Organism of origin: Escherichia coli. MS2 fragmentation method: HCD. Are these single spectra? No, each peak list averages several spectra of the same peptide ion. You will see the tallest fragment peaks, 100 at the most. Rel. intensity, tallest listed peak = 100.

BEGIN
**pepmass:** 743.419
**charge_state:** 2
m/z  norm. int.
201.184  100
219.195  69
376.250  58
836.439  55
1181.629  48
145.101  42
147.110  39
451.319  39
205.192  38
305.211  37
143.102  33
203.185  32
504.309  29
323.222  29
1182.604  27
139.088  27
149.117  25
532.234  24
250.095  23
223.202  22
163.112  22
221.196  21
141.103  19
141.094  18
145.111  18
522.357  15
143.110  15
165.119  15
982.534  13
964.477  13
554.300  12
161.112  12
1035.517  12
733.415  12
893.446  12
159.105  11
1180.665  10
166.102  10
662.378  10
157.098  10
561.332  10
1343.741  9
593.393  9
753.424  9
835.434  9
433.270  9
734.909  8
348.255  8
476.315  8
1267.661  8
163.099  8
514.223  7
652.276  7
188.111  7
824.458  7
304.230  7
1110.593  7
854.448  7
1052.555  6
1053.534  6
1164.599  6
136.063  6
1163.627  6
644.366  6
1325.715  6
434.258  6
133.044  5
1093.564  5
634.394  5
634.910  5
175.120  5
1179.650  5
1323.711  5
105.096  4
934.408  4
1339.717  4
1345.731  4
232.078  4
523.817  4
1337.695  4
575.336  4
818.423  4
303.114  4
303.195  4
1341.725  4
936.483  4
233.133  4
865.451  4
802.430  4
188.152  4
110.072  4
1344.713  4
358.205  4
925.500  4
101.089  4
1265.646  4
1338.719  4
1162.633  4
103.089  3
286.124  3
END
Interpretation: (itraq8)-AQGTAC(cam)AAK(itraq8) (confidence 99%)
Monoisotopic mass: 1484.8231 Da; Matched intensity: 25%; Bonds covered: 8 of 8; Source protein: Fructoselysine 6-kinase (frlD, P45543); Protein positions: 245-253
Annotated peaks: 451.319 is y1, 522.357 is y2, 593.393 is y3, 753.424 is y4, 824.458 is y5, 925.500 is y6, 982.534 is y7, 1110.593 is y8, 376.250 is b1, 504.309 is b2, 561.332 is b3, 662.378 is b4, 733.415 is b5, 893.446 is b6, 964.477 is b7, 1035.517 is b8, 1093.564 is y8-NH3, 644.366 is b4-H2O, 348.255 is a1, 476.315 is a2, 865.451 is a6, 936.483 is a7, 734.909 is parent-NH3^2, 303.114 is AC(cam)A internal, 133.044 is Imm-C(cam), 305.211 is cleaved tag